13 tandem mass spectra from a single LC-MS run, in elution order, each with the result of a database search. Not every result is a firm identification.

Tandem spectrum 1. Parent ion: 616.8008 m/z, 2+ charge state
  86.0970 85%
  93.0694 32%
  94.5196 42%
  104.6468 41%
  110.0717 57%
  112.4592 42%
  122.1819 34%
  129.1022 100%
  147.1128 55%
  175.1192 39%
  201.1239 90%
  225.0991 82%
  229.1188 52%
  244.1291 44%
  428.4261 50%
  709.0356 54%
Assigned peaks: nothing assigned
Peptide matches: no confident match

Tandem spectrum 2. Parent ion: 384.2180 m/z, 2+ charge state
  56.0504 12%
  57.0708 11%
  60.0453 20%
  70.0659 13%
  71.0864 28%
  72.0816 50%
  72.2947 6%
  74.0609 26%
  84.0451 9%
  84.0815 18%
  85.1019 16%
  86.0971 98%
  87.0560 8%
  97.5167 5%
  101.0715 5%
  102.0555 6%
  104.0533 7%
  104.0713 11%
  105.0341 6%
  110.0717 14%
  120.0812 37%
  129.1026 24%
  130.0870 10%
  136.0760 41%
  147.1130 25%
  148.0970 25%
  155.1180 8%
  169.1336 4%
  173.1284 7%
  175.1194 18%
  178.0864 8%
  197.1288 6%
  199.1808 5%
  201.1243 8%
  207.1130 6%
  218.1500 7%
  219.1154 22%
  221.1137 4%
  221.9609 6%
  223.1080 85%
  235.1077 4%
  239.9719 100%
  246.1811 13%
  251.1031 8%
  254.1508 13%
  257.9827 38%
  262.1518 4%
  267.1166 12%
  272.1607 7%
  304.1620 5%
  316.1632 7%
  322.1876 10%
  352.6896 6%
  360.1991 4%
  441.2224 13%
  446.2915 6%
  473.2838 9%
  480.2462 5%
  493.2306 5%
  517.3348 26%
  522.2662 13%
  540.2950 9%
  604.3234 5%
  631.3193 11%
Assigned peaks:
147.1130 y1 +K
246.1811 y2 +V
517.3348 y5 +ASI
251.1031 b2 +SY
129.1026 y1-H2O
130.0870 y1-NH3
60.0453 a1
223.1080 a2
254.1508 ASI-H2O internal
272.1607 ASI internal
72.0816 immonium V
84.0815 immonium K-NH3
86.0971 immonium L/I
136.0760 immonium Y
Peptide matches:
1. SYASIVK (tentative)

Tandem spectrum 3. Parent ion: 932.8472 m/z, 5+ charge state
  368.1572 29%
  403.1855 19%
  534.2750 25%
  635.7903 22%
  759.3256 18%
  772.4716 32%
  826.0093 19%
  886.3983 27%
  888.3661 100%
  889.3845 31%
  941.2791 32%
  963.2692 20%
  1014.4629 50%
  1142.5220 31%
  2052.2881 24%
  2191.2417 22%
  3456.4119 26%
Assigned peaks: nothing assigned
Peptide matches: unassigned

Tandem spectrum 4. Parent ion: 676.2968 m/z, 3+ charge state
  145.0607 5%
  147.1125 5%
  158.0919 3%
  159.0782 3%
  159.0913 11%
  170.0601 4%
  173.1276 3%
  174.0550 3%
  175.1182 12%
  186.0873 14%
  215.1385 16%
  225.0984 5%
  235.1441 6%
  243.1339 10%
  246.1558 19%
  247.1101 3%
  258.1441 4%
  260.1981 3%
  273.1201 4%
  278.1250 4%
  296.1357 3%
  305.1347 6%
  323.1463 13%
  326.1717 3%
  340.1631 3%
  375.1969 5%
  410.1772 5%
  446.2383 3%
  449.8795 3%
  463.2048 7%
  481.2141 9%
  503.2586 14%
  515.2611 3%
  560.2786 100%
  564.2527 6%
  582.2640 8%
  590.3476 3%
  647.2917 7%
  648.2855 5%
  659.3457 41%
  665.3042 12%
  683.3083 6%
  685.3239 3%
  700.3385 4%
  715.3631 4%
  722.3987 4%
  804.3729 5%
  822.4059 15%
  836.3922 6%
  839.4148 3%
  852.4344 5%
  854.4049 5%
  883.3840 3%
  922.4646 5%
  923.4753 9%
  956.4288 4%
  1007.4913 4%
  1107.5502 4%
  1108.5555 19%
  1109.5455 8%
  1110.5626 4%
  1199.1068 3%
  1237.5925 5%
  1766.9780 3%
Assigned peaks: nothing assigned
Peptide matches: none found

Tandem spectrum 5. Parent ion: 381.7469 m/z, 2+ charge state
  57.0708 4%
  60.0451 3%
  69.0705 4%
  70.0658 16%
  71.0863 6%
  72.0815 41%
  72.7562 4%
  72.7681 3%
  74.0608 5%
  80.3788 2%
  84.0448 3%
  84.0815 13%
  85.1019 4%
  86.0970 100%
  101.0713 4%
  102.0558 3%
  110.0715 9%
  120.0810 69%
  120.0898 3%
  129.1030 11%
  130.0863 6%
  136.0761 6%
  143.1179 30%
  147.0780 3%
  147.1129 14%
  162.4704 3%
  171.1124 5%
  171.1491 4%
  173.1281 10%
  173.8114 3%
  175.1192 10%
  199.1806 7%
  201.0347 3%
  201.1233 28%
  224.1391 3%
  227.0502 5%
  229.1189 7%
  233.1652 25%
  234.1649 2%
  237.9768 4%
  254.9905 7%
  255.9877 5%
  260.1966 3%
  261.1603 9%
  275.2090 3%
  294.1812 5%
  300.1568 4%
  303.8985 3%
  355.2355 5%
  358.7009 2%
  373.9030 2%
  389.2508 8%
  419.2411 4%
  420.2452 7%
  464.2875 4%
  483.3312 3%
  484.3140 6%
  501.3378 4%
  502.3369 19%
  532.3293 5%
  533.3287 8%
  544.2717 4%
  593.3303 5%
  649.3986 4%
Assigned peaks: nothing assigned
Peptide matches: no peptide assigned

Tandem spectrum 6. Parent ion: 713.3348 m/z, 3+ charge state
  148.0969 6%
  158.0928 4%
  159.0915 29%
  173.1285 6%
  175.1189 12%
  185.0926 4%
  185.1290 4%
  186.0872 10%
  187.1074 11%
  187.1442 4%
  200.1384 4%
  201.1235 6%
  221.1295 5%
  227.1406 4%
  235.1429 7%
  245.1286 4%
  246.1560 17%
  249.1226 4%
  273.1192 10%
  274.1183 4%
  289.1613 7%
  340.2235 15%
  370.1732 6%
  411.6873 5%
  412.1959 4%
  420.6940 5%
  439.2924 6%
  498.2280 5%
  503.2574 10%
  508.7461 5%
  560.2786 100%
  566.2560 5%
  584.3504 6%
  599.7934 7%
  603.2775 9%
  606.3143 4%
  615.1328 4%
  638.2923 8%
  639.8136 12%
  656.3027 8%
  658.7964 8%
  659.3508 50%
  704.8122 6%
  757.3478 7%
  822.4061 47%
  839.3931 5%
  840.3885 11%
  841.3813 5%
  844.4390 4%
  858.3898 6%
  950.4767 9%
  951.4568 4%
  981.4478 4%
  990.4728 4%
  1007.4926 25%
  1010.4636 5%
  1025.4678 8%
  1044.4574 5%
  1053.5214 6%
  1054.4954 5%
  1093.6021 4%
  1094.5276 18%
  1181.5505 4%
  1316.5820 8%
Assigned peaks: nothing assigned
Peptide matches: unidentified

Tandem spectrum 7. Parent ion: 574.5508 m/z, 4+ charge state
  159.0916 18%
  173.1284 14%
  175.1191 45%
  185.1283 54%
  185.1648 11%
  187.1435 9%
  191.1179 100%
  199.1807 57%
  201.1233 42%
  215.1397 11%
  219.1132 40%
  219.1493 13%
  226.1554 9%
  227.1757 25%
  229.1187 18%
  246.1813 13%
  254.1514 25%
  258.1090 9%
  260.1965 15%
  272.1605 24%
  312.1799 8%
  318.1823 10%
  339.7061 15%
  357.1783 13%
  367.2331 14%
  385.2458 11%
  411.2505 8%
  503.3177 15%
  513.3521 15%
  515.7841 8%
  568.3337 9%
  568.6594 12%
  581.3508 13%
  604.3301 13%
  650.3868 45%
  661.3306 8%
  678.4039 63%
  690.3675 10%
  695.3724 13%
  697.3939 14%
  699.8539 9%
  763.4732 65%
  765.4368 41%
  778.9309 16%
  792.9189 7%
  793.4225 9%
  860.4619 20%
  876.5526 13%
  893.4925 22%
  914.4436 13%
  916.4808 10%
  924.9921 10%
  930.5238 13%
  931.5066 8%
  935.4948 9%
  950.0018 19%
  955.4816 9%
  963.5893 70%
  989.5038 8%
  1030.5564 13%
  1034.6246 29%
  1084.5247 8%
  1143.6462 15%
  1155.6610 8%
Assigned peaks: nothing assigned
Peptide matches: no confident match
Some peaks fit a peptide that may have been co-isolated: AFVEQYYHILHQSPGLVHR (4+, m/z 574.30): y1 175.1191, b2 219.1132, y2 312.1799, b3 318.1823, y5 581.3508, y6 678.4039, y7 765.4368, y8 893.4925, y9 1030.5564

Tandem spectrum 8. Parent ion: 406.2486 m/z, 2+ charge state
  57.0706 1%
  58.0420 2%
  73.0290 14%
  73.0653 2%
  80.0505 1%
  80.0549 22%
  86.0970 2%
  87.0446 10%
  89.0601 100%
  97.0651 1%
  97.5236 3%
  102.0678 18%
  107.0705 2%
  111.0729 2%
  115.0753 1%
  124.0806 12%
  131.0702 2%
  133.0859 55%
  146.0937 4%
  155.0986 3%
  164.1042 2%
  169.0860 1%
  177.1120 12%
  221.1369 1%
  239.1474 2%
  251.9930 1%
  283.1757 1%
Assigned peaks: nothing assigned
Peptide matches: no peptide assigned

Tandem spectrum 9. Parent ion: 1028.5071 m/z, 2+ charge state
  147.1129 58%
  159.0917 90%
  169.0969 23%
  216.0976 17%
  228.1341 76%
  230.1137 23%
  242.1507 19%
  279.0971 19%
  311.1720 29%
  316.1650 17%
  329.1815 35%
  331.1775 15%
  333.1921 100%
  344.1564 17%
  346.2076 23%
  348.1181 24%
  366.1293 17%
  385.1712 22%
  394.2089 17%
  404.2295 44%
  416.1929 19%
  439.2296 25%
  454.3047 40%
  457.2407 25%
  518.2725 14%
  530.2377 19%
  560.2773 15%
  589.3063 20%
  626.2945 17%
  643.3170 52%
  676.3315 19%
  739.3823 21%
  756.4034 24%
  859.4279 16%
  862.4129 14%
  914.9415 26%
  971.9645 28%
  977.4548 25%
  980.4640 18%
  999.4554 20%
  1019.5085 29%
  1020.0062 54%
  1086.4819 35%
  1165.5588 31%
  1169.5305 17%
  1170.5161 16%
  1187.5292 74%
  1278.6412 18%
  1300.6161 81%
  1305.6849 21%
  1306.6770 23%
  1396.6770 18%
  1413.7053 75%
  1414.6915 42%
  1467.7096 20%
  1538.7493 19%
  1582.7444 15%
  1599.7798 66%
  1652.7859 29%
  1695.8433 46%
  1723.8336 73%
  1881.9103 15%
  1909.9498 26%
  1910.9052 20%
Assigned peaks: nothing assigned
Peptide matches: none found

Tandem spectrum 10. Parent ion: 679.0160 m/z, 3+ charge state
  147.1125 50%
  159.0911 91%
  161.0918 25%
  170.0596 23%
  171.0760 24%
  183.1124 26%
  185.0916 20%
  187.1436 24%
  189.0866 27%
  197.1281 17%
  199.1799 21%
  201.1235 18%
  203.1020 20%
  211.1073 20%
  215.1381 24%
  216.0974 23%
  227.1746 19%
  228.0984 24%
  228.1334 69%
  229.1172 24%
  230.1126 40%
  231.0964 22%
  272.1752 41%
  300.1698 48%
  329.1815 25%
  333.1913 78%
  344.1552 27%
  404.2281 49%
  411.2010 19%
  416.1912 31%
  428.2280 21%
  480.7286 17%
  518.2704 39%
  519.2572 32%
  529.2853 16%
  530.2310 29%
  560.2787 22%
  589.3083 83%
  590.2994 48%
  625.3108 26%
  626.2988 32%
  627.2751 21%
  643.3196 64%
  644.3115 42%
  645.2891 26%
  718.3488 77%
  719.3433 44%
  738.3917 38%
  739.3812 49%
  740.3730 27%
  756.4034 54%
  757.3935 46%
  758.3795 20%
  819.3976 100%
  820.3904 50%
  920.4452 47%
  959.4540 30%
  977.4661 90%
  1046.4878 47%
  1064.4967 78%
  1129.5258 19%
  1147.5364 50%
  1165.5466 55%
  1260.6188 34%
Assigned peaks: nothing assigned
Peptide matches: no reliable match
Some peaks fit a peptide that may have been co-isolated: INTQWLLTSGTTEANAWK (3+, m/z 678.68): y1 147.1125, b2 228.1334, b3 329.1815, y2 333.1913, y3 404.2281, y4 518.2704, y5 589.3083, b5 643.3196, y6 718.3488, b6 756.4034, y7 819.3976, y8 920.4452, y9 977.4661, y10 1064.4967, y11 1165.5466

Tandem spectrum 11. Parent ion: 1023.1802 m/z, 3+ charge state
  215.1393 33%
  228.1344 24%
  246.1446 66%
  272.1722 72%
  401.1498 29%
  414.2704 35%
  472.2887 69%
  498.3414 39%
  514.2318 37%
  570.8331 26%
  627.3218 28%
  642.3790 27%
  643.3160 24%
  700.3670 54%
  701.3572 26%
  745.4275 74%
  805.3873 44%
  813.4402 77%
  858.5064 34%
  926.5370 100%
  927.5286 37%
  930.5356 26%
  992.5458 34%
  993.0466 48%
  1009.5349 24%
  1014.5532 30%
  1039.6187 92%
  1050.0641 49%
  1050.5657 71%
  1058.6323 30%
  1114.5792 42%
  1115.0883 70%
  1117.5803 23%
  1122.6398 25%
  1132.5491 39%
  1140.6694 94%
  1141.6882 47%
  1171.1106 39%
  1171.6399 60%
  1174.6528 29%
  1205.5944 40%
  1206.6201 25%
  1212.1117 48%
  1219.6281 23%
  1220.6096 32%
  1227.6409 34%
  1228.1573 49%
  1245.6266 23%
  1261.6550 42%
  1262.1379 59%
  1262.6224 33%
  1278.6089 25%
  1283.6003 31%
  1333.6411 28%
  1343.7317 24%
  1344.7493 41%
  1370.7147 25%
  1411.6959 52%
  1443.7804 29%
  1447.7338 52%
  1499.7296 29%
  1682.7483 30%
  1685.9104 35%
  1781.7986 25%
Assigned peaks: nothing assigned
Peptide matches: unidentified

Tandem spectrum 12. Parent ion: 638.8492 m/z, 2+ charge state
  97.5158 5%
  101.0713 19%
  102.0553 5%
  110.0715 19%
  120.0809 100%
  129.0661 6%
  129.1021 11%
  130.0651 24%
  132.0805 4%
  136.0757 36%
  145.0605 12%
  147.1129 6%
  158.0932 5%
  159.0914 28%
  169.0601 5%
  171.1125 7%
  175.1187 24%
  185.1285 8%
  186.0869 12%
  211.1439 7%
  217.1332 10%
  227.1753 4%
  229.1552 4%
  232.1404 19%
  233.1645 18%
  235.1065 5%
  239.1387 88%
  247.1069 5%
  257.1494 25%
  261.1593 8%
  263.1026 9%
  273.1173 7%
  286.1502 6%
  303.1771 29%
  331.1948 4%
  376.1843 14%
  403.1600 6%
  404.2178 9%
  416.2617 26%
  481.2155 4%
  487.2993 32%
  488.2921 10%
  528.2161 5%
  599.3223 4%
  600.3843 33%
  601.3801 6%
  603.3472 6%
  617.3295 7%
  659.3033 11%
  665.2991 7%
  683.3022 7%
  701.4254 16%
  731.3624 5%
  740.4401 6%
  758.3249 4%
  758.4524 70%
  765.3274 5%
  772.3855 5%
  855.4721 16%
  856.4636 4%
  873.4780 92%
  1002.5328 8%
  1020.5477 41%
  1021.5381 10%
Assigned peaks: nothing assigned
Peptide matches: not identified

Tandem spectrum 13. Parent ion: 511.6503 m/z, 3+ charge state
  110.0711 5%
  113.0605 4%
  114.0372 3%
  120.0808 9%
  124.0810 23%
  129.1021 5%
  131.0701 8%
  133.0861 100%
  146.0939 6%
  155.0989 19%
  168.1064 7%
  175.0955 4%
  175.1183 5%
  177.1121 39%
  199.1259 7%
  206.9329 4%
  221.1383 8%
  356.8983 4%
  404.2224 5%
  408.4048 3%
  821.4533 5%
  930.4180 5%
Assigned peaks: nothing assigned
Peptide matches: unidentified

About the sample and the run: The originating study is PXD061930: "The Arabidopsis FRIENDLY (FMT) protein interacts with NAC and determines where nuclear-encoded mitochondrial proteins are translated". Biological source: Arabidopsis thaliana. Sample conditions: material: seedlings; time: 8 days growth, 6 h biotin labelling; medium: liquid medium; extract: streptavidin-purified biotinylated proteins, on-bead trypsin digest. Digestion enzyme: trypsin. Mass spectrometer used: Q Exactive Plus.